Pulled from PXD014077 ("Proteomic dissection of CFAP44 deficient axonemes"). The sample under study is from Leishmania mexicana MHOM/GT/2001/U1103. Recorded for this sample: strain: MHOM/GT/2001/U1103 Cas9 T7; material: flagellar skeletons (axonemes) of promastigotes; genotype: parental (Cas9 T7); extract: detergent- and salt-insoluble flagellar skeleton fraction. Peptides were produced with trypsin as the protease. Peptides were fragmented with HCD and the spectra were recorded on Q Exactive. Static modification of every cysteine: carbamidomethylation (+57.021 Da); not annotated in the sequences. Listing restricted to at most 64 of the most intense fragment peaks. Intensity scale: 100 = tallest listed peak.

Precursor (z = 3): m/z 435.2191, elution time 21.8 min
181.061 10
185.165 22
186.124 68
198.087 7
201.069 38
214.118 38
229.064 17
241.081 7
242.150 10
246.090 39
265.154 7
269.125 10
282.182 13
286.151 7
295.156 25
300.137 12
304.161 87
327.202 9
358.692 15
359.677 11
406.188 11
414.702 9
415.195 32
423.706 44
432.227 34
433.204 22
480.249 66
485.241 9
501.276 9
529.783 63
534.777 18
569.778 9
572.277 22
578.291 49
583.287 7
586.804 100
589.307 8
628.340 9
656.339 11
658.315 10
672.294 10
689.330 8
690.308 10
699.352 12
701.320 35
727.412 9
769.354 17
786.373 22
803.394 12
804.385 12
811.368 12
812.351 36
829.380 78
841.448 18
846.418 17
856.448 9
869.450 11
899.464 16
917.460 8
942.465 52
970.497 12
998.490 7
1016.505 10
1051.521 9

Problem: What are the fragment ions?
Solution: y2 (304.161) | y3 (433.204) | y4 (589.307) | y4^2+ (295.156) | y5^2+ (359.677) | y6^2+ (423.706) | y7^2+ (480.249) | y8^2+ (529.783) | y9^2+ (586.804) | b2 (246.090) | y2-H2O (286.151) | y3-H2O (415.195) | y4-NH3 (572.277) | y5-NH3 (701.320) | y6-NH3 (829.380) | y6-H2O^2+ (414.702) | y7-NH3 (942.465) | y9-NH3^2+ (578.291) | b2-NH3 (229.064) | internal NV-CO (186.124) | internal NV (214.118) | internal IQ (242.150) | internal NVI (327.202)

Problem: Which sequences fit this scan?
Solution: MNVIQEREER
Confidence: 99%

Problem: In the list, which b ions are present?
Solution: b2.

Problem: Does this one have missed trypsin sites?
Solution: Yes, 1: after R7.

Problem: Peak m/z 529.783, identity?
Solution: At m/z 529.783 the ion is y8^2+, which denotes the last 8 residues (VIQEREER), charge 2+.

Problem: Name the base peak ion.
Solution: The peak at m/z 586.804 is the ion y9^2+, which here means the last 9 residues (NVIQEREER), charge 2+.